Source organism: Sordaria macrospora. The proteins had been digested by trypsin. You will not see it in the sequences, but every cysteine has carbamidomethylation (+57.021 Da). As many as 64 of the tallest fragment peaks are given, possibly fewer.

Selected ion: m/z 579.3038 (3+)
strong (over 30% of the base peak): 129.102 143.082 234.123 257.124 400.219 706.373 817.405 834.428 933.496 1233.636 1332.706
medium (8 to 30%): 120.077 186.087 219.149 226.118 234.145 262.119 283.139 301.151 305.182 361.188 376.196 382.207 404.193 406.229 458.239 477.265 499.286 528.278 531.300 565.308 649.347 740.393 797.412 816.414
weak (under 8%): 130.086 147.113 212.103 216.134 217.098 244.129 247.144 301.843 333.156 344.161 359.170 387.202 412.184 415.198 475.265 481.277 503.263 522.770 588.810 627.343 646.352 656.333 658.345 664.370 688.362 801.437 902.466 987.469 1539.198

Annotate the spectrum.
y1 +K at 147.113, y2 +S at 234.145, y3 +A at 305.182, y4 +T at 406.229, y5 +A at 477.265, y7 +AT at 649.347, y8 +G at 706.373, y9 +Q at 834.428, y10 +V at 933.496, y11++ +K at 531.300, y12++ +D at 588.810, y13 +G at 1233.636, y14 +V at 1332.706, y15++ +F at 740.393, y16++ +N at 797.412, b2 +AA at 143.082, b3 +N at 257.124, b4 +F at 404.193, b5 +V at 503.263, b9 at 902.466, y1-H2O at 129.102, y1-NH3 at 130.086, y2-H2O at 216.134, y8-H2O at 688.362, y9-H2O at 816.414, y9-NH3 at 817.405, y14-NH3++ at 658.345, a4 at 376.196, a5 at 475.265, int AN at 186.087, int FV-CO at 219.149, int NF-CO at 234.123, int DK at 244.129, int FV at 247.144, int NF at 262.119, int GDK at 301.151, int ANF at 333.156, int NFV at 361.188, int VGDK at 400.219

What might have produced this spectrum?
AANFVGDKVQGATATASK (0.99)

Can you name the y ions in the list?
y1, y2, y3, y4, y5, y7, y8, y9, y10, y11, y12, y13, y14, y15 and y16.

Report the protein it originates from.
Glucose-repressible protein (SMACR_02601, A0A8S9A659), residues 7 to 24.

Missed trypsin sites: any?
Missed cleavages: 1; C-terminal to K8.